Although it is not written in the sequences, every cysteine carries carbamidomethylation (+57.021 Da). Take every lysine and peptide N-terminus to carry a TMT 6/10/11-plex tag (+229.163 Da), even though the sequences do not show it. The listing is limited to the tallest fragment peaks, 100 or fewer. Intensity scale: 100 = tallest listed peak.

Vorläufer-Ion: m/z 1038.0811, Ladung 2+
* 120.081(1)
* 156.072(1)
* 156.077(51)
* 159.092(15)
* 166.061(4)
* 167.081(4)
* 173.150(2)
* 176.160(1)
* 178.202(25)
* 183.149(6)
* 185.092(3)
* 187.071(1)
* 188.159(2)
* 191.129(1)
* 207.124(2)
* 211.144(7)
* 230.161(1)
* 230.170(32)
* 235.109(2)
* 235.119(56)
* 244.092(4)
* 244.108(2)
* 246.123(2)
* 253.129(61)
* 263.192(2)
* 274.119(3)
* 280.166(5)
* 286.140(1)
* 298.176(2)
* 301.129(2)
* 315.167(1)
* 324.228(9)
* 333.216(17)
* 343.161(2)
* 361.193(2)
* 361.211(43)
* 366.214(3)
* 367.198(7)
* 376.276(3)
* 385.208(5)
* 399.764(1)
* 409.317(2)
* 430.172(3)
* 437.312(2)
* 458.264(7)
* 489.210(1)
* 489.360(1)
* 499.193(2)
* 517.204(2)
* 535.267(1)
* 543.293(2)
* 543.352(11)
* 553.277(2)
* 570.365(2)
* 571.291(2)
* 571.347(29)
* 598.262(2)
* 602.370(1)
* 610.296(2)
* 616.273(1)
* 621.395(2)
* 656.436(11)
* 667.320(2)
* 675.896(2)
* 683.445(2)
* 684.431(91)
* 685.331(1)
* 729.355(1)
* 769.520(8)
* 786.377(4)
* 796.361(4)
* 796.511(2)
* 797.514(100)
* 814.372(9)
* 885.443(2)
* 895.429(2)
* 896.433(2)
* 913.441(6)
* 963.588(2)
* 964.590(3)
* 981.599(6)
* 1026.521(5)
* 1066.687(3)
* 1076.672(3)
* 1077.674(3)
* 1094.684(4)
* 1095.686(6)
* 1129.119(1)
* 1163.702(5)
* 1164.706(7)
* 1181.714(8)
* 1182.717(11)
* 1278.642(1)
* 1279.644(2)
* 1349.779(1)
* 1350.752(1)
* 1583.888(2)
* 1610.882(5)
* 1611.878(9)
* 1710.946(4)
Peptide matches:
  MPILIPSLSWGGEVIPH, 99%
Mods: only the fixed ones
Chemical formula: C95[13C]4H156N21[15N]O24S
Monoisotopic mass: 2074.1488 Da
Precursor mass error: -0.6 ppm
Matched intensity: 81%
Bond coverage: 12 of 16
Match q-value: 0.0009
Species: Mus musculus
Termini: one end was not made by the enzyme
Order not fixed by the main ion series: P6-S7, W10-E13
Marked peaks: y1 = 156.077, immonium W = 159.092, internal-PS-H2O = 167.081, internal-PI-CO = 183.149, internal-PS = 185.092, internal-GE = 187.071, internal-PI = 211.144, tag ion = 230.170, y2-H2O = 235.119, internal-GGE = 244.092, internal-WG = 244.108, internal-SW-CO = 246.123, y2 = 253.129, internal-SW = 274.119, internal-IPS-H2O = 280.166, internal-GEV = 286.140, internal-IPS = 298.176, internal-WGG = 301.129, internal-PIL = 324.228, a1 = 333.216, internal-GGEV = 343.161, b1 = 361.211, y3 = 366.214, internal-PSLS = 385.208, internal-WGGE = 430.172, internal-PILI = 437.312, b2 = 458.264, a3 = 543.352, internal-PSLSW = 571.291, b3 = 571.347, internal-PILIPS = 621.395, a4 = 656.436, b4 = 684.431, a5 = 769.520, b5 = 797.514, b7-H2O = 963.588, b7 = 981.599, a8 = 1066.687, b8-H2O = 1076.672, b8-H2O M+1 = 1077.674, b8 = 1094.684, b9-H2O = 1163.702, b9-H2O M+1 = 1164.706, b9 = 1181.714, b9 M+1 = 1182.717, y12 = 1278.642, y12 M+1 = 1279.644, b10-H2O = 1349.779, b13 = 1610.882

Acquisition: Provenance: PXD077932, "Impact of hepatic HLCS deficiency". The sample is from Mus musculus. Conditions of this sample: run type: fraction series; material: liver; genotype: Hlcs floxed; time: 24 h fasted; tmt mix: eGFP-injected control and iCre-injected Hlcs liver knockout; fraction: 24. Proteins were proteolysed with trypsin. Spectra were recorded on Orbitrap Fusion Lumos using HCD fragmentation.